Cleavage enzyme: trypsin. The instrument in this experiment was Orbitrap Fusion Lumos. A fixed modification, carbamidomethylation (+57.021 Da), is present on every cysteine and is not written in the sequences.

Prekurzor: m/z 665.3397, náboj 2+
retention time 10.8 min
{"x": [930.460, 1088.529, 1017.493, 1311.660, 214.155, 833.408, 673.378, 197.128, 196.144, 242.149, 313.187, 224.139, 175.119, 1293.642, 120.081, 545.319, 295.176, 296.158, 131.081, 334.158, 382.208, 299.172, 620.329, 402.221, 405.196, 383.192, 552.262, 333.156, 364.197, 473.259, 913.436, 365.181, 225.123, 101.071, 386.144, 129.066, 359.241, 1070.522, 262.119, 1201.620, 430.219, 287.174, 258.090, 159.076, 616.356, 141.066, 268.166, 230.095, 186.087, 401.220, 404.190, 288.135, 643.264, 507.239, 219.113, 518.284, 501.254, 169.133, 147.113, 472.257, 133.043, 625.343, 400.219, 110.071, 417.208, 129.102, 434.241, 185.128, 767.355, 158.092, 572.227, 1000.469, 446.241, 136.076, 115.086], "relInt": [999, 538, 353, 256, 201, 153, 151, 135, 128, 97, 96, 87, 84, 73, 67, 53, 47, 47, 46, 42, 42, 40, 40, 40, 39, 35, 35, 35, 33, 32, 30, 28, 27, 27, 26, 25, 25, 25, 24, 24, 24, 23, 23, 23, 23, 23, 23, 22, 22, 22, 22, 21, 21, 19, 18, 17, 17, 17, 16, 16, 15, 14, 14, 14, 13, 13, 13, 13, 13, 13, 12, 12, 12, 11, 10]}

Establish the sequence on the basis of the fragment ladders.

Precursor: m/z 665.3397; charge: 2+; neutral mass: 1328.665 Da.

y ions: C-terminus first, starting mass water plus a proton (19.018):
y1 175.119: +156.101 = R
y3 359.241: +184.122 = a gap consistent with A + L/I
y4 545.319: +186.078 = W
y5 616.356: +71.037 = A
y6 673.378: +57.022 = G
y7 833.408: +160.030 = C(+57.02)
y8 930.460: +97.052 = P
y9 1017.493: +87.033 = S
y10 1088.529: +71.036 = A
y11 1201.620: +113.091 = L/I
Step from the last y ion to MH+: 128.05 = Q

b ladder (N-terminus first), start = proton (1.007):
b2 242.149: +241.142 = a gap consistent with L/I + Q
b3 313.187: +71.038 = A
b4 400.219: +87.032 = S

Partial sequence: QLASPCGAW[184.122]R. Read L as L or I.

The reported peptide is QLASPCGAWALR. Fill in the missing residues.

184.122 = AL (calculated 184.121)
Peptide mass: 1328.666 Da (calculated).

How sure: 99%
What each peak is:
m/z 930.460: y8
m/z 1088.529: y10
m/z 1017.493: y9
m/z 214.155: a2
m/z 833.408: y7
m/z 673.378: y6
m/z 242.149: b2
m/z 313.187: b3
m/z 224.139: b2-H2O
m/z 175.119: y1
m/z 545.319: y4
m/z 295.176: b3-H2O
m/z 296.158: b3-NH3
m/z 131.081: int(AS-CO)
m/z 382.208: b4-H2O
m/z 383.192: b4-NH3
m/z 913.436: y8-NH3
m/z 225.123: b2-NH3
m/z 101.071: a1
m/z 129.066: int(GA)
m/z 359.241: y3
m/z 1070.522: y10-H2O
m/z 1201.620: y11
m/z 258.090: int(PC)
m/z 159.076: int(AS)
m/z 616.356: y5
m/z 141.066: int(AS-H2O)
m/z 230.095: int(PC-CO)
m/z 643.264: int(PCGAWA)
m/z 133.043: imm(C(cam))
m/z 400.219: b4
m/z 417.208: y7++
m/z 185.128: int(LA)
m/z 767.355: b8-H2O
m/z 158.092: y1-NH3
m/z 572.227: int(PCGAW)
m/z 1000.469: y9-NH3